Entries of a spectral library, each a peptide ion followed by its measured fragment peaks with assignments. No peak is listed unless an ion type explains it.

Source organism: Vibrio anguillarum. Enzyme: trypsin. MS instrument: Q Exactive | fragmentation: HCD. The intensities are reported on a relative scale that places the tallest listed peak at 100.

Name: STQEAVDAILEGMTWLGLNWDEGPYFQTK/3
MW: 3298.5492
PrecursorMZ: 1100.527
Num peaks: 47
230.113 37 TQ internal
230.150 12 y2-H2O
233.128 18 PY-CO internal
240.098 12 QE-H2O internal
243.134 15 LE internal
248.161 63 y2
258.108 39 QE internal
260.139 14 TW-CO internal
261.123 14 PY internal
272.176 16 WL-CO internal
276.134 12 FQ internal
285.156 18 GLN internal
286.140 11 AVD internal
288.134 18 TW internal
299.135 21 b3-H2O
300.155 41 EAV internal
300.171 12 WL internal
311.136 14 QEA-H2O internal
317.146 18 b3
329.146 44 QEA internal
357.176 12 AVDA internal
358.208 35 y3-H2O
359.192 49 y3-NH3
376.219 48 y3
428.178 14 b4-H2O
428.214 10 QEAV internal
430.192 12 TQEA internal
446.189 33 b4
499.214 28 b5-H2O
517.226 40 b5
523.288 62 y4
598.283 14 b6-H2O
616.295 33 b6
783.404 49 y6
802.357 31 b8
840.425 100 y7
897.432 10 b9-H2O
915.444 29 b9
951.459 10 y8-H2O
969.468 49 y8
1084.494 56 y9
1270.573 33 y10
1384.617 34 y11
1497.703 13 y12
1537.695 16 y13-NH3
1554.721 57 y13
1667.806 14 y14
Confidence in the match: secure